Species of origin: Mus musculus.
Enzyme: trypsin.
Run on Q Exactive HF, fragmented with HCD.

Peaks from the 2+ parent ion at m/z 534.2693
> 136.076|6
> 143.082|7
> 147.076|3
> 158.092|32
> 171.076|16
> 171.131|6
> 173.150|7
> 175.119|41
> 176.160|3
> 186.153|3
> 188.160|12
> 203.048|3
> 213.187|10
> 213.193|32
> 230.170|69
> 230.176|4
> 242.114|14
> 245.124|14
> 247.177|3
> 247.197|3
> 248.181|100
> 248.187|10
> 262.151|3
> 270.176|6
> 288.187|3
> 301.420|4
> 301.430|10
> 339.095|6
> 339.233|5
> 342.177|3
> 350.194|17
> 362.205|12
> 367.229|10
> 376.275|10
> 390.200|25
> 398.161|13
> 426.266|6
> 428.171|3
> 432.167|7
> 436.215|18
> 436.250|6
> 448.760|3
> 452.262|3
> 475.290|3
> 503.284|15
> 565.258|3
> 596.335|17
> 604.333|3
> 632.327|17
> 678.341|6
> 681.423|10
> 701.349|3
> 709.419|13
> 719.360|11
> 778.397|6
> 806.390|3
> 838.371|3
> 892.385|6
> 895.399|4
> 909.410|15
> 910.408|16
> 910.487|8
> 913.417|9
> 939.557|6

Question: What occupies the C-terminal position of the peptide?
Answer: Arginine, symbol R.

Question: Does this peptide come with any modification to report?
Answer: Yes, a TMT 6/10/11-plex tag on the N-terminus and carbamidomethylation on C1.

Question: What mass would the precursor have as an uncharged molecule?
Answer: Neutral mass: 1066.524 Da; formula: (m/z − 1.00728) × 2.

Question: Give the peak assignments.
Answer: 175.119 y1, 262.151 y2, 436.215 y4, 565.258 y5, 678.341 y6, 390.200 b1, 503.284 b2, 632.327 b3, 719.360 b4, 806.390 b5, 158.092 y1-NH3, 245.124 y2-NH3, 701.349 b4-H2O, 362.205 a1, 475.290 a2, 604.333 a3, 778.397 a5, 230.170 whole tag

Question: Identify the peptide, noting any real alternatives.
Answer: [TMT6plex]-C[Carbamidomethyl]LESSSR, 90%

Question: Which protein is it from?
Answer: Nucleolar complex protein 3 homolog (Noc3l, Q8VI84), residues 793 to 799.

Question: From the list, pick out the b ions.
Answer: b1, b2, b3, b4 and b5.